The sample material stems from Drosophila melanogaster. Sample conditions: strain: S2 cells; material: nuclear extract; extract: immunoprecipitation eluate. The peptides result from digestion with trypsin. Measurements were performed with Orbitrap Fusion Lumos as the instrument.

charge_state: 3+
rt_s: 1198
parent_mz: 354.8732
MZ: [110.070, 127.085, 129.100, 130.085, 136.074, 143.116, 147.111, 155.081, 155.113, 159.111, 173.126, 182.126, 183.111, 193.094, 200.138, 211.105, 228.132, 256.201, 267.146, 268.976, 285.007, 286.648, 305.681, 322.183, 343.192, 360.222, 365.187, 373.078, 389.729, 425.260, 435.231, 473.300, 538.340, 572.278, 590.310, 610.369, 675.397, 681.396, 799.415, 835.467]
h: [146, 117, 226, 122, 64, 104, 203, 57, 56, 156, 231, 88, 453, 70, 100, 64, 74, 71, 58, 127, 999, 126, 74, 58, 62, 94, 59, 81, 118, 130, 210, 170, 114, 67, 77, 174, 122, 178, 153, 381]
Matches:
  QVGPAHLNVK 0.99
Modifications: none
Calculated monoisotopic mass: 1061.5982 Da
Cleavage: one end was not made by the enzyme
Order taken from the database: Q1-V2, N8-V9
Matched peaks:
- y1, 147.111
- y3, 360.222
- y4, 473.300
- y5, 610.369
- y5++, 305.681
- y6, 681.396
- y7++, 389.729
- y8, 835.467
- b2, 228.132
- b6, 590.310
- y1-H2O, 129.100
- y1-NH3, 130.085
- y3-NH3, 343.192
- b2-NH3, 211.105
- b3-H2O, 267.146
- b4-NH3, 365.187
- b5-H2O, 435.231
- b6-H2O, 572.278
- b6-H2O++, 286.648
- b8-H2O, 799.415
- a2, 200.138
- GP-CO internal, 127.085
- GP internal, 155.081
- AHL internal, 322.183
- imm H, 110.070